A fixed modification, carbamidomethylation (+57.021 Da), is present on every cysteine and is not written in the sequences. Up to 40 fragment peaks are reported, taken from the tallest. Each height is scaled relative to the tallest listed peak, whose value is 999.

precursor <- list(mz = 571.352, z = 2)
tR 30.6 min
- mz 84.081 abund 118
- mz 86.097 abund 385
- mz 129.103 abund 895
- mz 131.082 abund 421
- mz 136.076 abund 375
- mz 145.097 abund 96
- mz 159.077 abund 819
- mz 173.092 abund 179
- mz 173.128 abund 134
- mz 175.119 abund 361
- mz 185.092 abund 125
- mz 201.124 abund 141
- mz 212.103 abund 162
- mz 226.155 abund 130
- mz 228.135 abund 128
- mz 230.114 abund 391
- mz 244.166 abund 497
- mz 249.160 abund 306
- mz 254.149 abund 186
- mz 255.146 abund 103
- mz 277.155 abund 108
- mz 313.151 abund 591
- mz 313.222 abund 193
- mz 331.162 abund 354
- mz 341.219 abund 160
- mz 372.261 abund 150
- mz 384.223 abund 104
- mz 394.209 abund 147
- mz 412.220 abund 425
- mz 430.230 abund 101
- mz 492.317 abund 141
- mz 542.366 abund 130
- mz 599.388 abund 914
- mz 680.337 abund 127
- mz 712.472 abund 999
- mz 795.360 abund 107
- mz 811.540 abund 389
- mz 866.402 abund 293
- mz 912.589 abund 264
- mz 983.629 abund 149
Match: SAATVLGGLKPK, probability 99%
Modifications: none
Chemical formula: C51H92N14O15
Theoretical neutral mass: 1140.6867 Da
Intensity explained: 79%
Bond coverage: 8 of 11
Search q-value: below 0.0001
Protein match: Alpha/beta hydrolase domain-containing protein (FRAAL0319, Q0RTV3)
Stretches of unproven order: S1-A2, G8-L9, P11-K12
Identified fragments:
84.081,imm K-NH3
86.097,imm L/I
129.103,y(1)-H2O
131.082,a(2)
145.097,AT-CO internal
159.077,b(2)
173.092,AT internal
173.128,TV-CO internal
201.124,TV internal
212.103,b(3)-H2O
226.155,y(2)-H2O
228.135,LGG internal
230.114,b(3)
244.166,y(2)
313.151,b(4)-H2O
331.162,b(4)
341.219,LGGL internal
372.261,y(3)
412.220,b(5)-H2O
430.230,b(5)
492.317,y(10)²⁺
542.366,y(5)
599.388,y(6)
712.472,y(7)
811.540,y(8)
912.589,y(9)
983.629,y(10)

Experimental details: Sampled organism(s): Frankia alni ACN14a. Conditions of this sample: strain: ACN14a. Enzyme: trypsin. Instrument for these spectra: Q Exactive.